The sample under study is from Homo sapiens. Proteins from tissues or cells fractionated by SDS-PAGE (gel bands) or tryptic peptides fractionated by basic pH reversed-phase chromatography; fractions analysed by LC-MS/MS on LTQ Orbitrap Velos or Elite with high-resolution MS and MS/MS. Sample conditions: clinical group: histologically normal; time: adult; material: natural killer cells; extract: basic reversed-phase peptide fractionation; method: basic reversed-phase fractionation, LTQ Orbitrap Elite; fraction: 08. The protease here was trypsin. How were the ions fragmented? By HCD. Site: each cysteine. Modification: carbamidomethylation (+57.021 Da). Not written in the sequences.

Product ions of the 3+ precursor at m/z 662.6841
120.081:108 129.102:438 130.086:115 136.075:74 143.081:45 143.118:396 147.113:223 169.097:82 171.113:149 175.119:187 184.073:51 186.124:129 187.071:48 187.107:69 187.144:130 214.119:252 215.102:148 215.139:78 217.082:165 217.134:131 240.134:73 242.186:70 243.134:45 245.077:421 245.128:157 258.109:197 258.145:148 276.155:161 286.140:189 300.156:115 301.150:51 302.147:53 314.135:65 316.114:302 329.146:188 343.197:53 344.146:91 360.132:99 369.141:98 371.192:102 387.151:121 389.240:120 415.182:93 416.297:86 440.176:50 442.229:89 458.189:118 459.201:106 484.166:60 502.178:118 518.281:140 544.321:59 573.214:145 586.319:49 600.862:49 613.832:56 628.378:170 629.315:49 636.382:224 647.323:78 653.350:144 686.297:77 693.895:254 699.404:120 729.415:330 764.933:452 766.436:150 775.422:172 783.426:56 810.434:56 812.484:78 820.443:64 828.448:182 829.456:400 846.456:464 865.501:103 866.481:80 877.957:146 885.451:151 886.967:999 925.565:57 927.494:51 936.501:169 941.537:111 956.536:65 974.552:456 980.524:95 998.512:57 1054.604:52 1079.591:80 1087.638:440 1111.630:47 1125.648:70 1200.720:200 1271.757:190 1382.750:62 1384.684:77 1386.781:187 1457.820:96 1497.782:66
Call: (carb)-AVDEAADALLKAKEELEK
Reliability: 0.99
Runners-up: n/a
Mods: carbamylation on the N-terminus
Theoretical neutral mass: 1985.0317 Da
Cleavages seen: 17 of 17
Measured neutral mass: 1985.030 Da
Fragment assignments: 147.113 = y1, 276.155 = y2, 389.240 = y3, 518.281 = y4, 647.323 = y5, 775.422 = y6, 846.456 = y7, 974.552 = y8, 1087.638 = y9, 544.321 = y9^2, 1200.720 = y10, 600.862 = y10^2, 1271.757 = y11, 636.382 = y11^2, 1386.781 = y12, 693.895 = y12^2, 1457.820 = y13, 729.415 = y13^2, 764.933 = y14^2, 829.456 = y15^2, 886.967 = y16^2, 936.501 = y17^2, 214.119 = b2, 329.146 = b3, 458.189 = b4, 129.102 = y1-H2O, 130.086 = y1-NH3, 258.145 = y2-H2O, 629.315 = y5-H2O, 828.448 = y7-H2O, 956.536 = y8-H2O, 820.443 = y15-H2O^2, 877.957 = y16-H2O^2, 927.494 = y17-H2O^2, 440.176 = b4-H2O, 186.124 = a2, 301.150 = a3, 143.081 = internal AA, 187.071 = internal AD, 187.107 = internal VD-CO, 215.102 = internal VD, 215.139 = internal EL-CO, 217.082 = internal DE-CO, 242.186 = internal LK, 243.134 = internal EL, 245.077 = internal DE, 258.109 = internal AAD, 300.156 = internal DAL, 316.114 = internal DEA, 344.146 = internal VDE, 371.192 = internal ADAL, 387.151 = internal DEAA, 415.182 = internal VDEA